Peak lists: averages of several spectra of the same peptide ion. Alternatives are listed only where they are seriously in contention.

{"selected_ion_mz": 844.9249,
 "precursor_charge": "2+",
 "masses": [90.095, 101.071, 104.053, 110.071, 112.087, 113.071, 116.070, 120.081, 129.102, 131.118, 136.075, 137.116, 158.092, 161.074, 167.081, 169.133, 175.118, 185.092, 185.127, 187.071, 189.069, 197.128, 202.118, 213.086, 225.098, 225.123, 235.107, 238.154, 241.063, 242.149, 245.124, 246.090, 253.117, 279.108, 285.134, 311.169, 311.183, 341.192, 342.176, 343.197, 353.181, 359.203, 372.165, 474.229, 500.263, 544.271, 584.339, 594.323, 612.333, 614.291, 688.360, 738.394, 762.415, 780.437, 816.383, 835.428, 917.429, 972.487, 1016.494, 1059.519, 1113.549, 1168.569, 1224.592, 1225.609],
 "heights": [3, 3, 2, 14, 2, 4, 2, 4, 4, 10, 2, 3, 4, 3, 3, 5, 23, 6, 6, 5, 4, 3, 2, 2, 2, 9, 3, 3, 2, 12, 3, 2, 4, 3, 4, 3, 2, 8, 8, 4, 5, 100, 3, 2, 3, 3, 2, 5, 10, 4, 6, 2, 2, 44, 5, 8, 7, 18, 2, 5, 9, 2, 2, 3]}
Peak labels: y1 +R (175.118), y3 +PS (359.203), y4 +D (474.229), y6 +TI (688.360), y7 +F (835.428), y8 +H (972.487), y9 +S (1059.519), b2 +LQ (242.149), b3 +T (343.197), y1-NH3 (158.092), y2-NH3 (245.124), y3-H2O (341.192), y3-NH3 (342.176), b2-NH3 (225.123), internal PS-H2O (167.081), internal PS (185.092), internal DP (213.086), internal SH (225.098), internal HF (285.134), internal SHF (372.165), Q immonium (101.071), M immonium (104.053), H immonium (110.071), R-NH3 immonium (112.087), F immonium (120.081)
Proposed sequence: LQTM[+57.0215]VSHFTIDPSR
Assignment confidence: 0.99
Other possibilities: -
Modified residues: carbamidomethylation on M4
Molecular formula: C73H117N21O23S
Protein: Universal stress protein UP12 (uspG, P39177)
Taxon: Escherichia coli

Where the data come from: Taxon: Escherichia coli. Fragment ions were generated by HCD.